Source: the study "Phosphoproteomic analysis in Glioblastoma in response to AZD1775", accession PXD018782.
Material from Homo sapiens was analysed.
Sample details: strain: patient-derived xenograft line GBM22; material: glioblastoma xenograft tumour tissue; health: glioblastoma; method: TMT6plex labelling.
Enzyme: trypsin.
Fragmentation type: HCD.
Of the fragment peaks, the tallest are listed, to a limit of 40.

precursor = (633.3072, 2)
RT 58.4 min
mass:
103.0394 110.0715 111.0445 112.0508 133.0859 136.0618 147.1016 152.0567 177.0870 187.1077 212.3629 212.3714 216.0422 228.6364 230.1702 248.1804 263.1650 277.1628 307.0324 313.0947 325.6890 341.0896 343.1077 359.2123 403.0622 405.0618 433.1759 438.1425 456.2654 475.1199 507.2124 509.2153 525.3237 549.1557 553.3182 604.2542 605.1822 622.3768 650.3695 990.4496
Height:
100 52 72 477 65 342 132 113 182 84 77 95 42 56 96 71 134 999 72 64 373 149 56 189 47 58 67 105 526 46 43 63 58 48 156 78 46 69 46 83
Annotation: 177.0870 [y2 +SA] | 359.2123 [b1 +[+229.1629]-E] | 456.2654 [b2 +P] | 553.3182 [b3 +P] | 650.3695 [b4 +P] | 990.4496 [b6 +PY[+79.9663]] | 525.3237 [a3] | 622.3768 [a4] | 438.1425 [internal PPY[+79.9663]] | 216.0422 [Y(ph) immonium] | 230.1702 [tag ion]
Matches:
#1 [+229.1629]-EPPPPY[+79.9663]VSA	98%
Formula: C53[13C]4H86N10[15N]O19P
Precursor error: +4.3 ppm
Matched intensity: 28%
Bond coverage: 6 of 8
Protein match: Lysosomal-associated transmembrane protein 4B (LAPTM4B, Q86VI4)
Order not fixed by the main ion series: P5-Y6, S8-A9